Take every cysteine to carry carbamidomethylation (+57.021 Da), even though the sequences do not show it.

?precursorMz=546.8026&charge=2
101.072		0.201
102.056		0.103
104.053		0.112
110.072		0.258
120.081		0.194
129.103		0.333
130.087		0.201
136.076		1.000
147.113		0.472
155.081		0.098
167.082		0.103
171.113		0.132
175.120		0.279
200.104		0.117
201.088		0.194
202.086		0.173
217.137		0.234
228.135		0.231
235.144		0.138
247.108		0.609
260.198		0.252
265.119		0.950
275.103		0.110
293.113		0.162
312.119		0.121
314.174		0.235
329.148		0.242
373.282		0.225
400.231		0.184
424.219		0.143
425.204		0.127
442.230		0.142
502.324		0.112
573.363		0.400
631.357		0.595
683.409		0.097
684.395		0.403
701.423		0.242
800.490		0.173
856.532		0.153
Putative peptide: EYVQAELLK (prob. 99%)
Elemental formula: C50H81N11O16 | Monoisotopic mass: 1091.5863 Da | Mass error: +4.0 ppm | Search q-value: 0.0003 | Neutral mass: 1091.591 Da | Order not fixed by the main ion series: E1-Y2
Identified fragments: 101.072: imm Q; 102.056: a1; 129.103: y1-H2O; 130.087: y1-NH3; 136.076: imm Y; 147.113: y1; 200.104: int QA; 201.088: int AE; 228.135: int VQ; 260.198: y2; 265.119: a2; 275.103: b2-H2O; 293.113: b2; 314.174: int AEL; 329.148: int QAE; 373.282: y3; 442.230: int QAEL; 502.324: y4; 573.363: y5; 683.409: y6-H2O; 684.395: y6-NH3; 701.423: y6; 800.490: y7

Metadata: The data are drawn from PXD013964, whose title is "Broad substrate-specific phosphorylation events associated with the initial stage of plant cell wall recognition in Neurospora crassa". Sample organism: Neurospora crassa. Proteolytic enzyme: trypsin. Instrument of acquisition: Q Exactive.